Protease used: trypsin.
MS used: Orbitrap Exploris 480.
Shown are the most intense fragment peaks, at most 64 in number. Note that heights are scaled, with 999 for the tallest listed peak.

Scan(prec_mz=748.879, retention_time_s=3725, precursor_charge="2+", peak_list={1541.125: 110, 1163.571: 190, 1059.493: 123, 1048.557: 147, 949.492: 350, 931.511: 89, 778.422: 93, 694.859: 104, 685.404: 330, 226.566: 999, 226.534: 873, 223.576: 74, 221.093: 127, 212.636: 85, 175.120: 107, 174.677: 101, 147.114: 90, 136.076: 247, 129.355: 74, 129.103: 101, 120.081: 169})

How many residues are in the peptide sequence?
Number of residues: 13.

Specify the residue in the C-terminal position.
Arginine, symbol R.

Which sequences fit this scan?
YGLDVGNQQFTVR - very high, 99%

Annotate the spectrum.
175.12 → y1
778.42 → y6
949.49 → y8
1048.56 → y9
1163.57 → y10
221.09 → b2
120.08 → immonium F
136.08 → immonium Y

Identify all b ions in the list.
b2.

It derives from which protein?
Glycoside hydrolase family 55 protein (DAEQUDRAFT_664584, A0A165SMV0, Daedalea quercina), residues 244 to 256 (other genes whose proteins hold it: 1).

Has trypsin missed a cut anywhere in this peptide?
Missed cleavages: none.

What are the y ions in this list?
y1, y6, y8, y9 and y10.